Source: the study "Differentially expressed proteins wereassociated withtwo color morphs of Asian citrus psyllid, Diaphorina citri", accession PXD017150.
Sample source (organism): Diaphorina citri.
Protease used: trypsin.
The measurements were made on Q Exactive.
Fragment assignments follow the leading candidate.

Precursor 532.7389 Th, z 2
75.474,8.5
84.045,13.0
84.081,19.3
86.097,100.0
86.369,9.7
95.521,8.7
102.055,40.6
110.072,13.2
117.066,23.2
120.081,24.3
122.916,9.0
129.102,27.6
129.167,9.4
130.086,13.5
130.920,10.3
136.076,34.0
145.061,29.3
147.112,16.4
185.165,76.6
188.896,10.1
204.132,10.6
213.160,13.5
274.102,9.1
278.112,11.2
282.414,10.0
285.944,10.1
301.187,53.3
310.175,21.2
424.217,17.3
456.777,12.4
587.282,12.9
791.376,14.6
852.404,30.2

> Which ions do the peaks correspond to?
102.06 (imm. E); 136.08 (imm. Y); 145.06 (b2); 129.10 (y1-H2O); 120.08 (imm. F); 117.07 (a2); 310.18 (y2); 84.08 (imm. K-NH3); 424.22 (y3); 147.11 (y1); 791.38 (y6); 130.09 (y1-NH3); 84.05 (imm. E-H2O); 587.28 (y4); 274.10 (b3)

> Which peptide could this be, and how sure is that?
SGEGFYNYK (99%)

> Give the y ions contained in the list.
y1, y2, y3, y4 and y6.